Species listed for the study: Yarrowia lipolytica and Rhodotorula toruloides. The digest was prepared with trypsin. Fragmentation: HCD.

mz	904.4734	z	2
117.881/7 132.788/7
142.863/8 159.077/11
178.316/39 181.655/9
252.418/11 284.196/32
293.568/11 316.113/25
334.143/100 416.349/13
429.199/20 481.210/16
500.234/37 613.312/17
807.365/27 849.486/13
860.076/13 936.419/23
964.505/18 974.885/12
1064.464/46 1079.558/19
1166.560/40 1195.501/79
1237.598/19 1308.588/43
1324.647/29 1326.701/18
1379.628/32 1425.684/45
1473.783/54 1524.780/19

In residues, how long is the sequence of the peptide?
17 residues.

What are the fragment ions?
y13 1425.684; y10 1166.560; b3 284.196; y12 1324.647; y14 1524.780; y9 1079.558; y11 1237.598; y8 964.505; y7 849.486

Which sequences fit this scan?
* AVIVTSASDN[+0.9840]GLYELVR	secure

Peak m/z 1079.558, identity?
Ion: y9. m/z: 1079.558. Corresponds to the last 9 residues (DNGLYELVR), charge 1+.

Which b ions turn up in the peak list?
b3.

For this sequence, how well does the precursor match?
The mass error is -2.3 ppm, as the calculated m/z is 904.4754.